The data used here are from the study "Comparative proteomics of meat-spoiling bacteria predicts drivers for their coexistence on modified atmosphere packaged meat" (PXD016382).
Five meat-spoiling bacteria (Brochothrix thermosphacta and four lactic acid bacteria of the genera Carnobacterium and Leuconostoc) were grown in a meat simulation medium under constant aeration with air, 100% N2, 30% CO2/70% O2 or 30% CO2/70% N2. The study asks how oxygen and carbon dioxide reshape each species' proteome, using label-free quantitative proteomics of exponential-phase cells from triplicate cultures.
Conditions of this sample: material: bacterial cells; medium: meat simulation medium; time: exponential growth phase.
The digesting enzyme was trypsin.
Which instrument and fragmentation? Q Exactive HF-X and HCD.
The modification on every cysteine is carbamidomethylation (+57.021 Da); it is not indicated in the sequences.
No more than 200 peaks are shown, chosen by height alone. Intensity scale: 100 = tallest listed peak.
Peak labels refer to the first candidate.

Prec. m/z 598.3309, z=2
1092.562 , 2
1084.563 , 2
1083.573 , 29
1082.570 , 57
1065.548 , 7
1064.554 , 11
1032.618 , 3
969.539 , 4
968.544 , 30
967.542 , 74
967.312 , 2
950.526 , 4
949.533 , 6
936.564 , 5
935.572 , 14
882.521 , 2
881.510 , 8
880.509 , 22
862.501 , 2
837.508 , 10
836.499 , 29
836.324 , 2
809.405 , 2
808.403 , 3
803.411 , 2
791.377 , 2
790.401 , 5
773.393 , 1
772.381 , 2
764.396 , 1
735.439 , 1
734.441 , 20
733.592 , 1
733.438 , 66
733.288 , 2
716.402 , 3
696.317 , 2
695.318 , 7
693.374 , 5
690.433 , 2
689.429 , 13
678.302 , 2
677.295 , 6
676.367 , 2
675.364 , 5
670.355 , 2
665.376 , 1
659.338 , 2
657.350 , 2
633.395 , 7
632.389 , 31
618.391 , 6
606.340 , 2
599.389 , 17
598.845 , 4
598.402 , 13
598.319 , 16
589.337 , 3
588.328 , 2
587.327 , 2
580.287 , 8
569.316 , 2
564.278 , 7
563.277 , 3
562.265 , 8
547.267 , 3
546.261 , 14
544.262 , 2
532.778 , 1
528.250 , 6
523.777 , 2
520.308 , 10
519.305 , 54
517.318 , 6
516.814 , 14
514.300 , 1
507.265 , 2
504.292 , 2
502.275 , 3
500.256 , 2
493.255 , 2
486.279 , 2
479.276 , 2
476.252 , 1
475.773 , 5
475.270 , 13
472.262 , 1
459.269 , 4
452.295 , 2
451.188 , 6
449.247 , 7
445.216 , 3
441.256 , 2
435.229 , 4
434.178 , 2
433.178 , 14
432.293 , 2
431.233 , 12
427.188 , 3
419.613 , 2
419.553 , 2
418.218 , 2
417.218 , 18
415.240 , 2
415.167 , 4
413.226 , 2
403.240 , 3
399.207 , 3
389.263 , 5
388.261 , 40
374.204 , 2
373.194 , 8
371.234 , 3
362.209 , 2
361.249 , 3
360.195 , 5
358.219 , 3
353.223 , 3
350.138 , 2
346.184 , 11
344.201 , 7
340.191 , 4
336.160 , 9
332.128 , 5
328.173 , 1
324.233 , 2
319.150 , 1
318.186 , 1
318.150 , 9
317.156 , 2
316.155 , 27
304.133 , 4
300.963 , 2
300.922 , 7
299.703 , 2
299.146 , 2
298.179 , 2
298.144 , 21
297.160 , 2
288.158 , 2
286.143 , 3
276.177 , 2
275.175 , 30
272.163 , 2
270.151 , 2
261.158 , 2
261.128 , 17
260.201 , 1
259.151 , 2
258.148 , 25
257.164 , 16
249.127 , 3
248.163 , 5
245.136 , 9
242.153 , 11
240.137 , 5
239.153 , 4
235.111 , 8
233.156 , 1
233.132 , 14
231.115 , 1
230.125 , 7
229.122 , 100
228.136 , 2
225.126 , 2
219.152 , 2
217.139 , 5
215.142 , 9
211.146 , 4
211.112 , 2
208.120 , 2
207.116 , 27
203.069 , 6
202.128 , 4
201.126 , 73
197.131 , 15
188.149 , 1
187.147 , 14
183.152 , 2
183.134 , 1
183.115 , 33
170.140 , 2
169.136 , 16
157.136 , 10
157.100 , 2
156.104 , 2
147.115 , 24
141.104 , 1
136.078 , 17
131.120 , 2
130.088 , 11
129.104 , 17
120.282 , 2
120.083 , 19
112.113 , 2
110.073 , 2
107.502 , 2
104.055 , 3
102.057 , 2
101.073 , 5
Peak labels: 147.115 y1+, 275.175 y2+, 388.261 y3+, 519.305 y4+, 632.389 y5+, 733.438 y6+, 880.509 y7+, 967.542 y8+, 1082.570 y9+, 229.122 b2+, 316.155 b3+, 564.278 b5+, 808.403 b7+, 129.104 y1-H2O+, 130.088 y1-NH3+, 257.164 y2-H2O+, 258.148 y2-NH3+, 371.234 y3-NH3+, 502.275 y4-NH3+, 358.219 y6-H2O++, 862.501 y7-H2O+, 949.533 y8-H2O+, 475.270 y8-H2O++, 1064.554 y9-H2O+, 532.778 y9-H2O++, 211.112 b2-H2O+, 298.144 b3-H2O+, 445.216 b4-H2O+, 546.261 b5-H2O+, 201.126 a2+, 288.158 a3+, 187.147 internal TI-CO, 197.131 internal TI-H2O, 203.069 internal DS, 207.116 internal SF-CO, 215.142 internal TI, 217.139 internal IM-CO, 231.115 internal FT-H2O, 235.111 internal SF, 242.153 internal LQ, 245.136 internal IM, 249.127 internal FT, 318.150 internal SFT-H2O, 328.173 internal TIM-H2O, 332.128 internal DSF-H2O, 336.160 internal SFT, 346.184 internal TIM, 350.138 internal DSF, 373.194 internal MLQ, 449.247 internal SFTI, 451.188 internal DSFT, 459.269 internal TIML, 486.279 internal IMLQ, 493.255 internal FTIM, 101.073 immonium Q, 104.055 immonium M, 120.083 immonium F, 188.149 internal TI-CO isotope, 202.128 a2+ isotope, 208.120 internal SF-CO isotope, 230.125 b2+ isotope, 259.151 y2-NH3+ isotope, 276.177 y2+ isotope, 299.146 b3-H2O+ isotope, 317.156 b3+ isotope, 319.150 internal SFT-H2O isotope, 389.263 y3+ isotope, 475.773 y8-H2O++ isotope, 520.308 y4+ isotope, 547.267 b5-H2O+ isotope, 633.395 y5+ isotope, 734.441 y6+ isotope, 735.439 y6+ 2nd isotope, 809.405 b7+ isotope, 881.510 y7+ isotope, 882.521 y7+ 2nd isotope, 968.544 y8+ isotope, 969.539 y8+ 2nd isotope, 1065.548 y9-H2O+ isotope, 1083.573 y9+ isotope
Top candidate: IDSFTIMLQK
Estimated confidence: 0.99
Calculated monoisotopic mass: 1194.6318 Da
Precursor error: +12.9 ppm
Observed mass: 1194.647 Da
Probable second peptide in the scan: YPVFAVSALTK (2+), giving 248.163 y2+, 261.128 b2+, 360.195 b3+, 361.249 y3+, 507.265 b4+, 618.391 y6+, 689.429 y7+, 836.499 y8+, 935.572 y9+, 1032.618 y10+